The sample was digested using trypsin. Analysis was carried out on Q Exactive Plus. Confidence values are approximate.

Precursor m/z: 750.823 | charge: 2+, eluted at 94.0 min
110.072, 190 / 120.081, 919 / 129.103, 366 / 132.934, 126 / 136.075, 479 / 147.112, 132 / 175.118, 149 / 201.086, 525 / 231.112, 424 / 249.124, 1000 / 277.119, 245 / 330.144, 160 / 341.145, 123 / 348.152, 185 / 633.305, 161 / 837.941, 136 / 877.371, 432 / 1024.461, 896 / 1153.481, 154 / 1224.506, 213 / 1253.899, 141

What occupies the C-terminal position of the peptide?
Lysine (K)

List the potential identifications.
EFAEFDEEDIEK (firm)

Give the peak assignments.
147.112 = y1; 633.305 = y5; 877.371 = y7; 1153.481 = y9; 1224.506 = y10; 277.119 = b2; 348.152 = b3; 129.103 = y1-H2O; 330.144 = b3-H2O; 249.124 = a2; 201.086 = int. AE; 120.081 = imm. F

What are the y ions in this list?
y1, y5, y7, y9 and y10.

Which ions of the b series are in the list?
b2 and b3.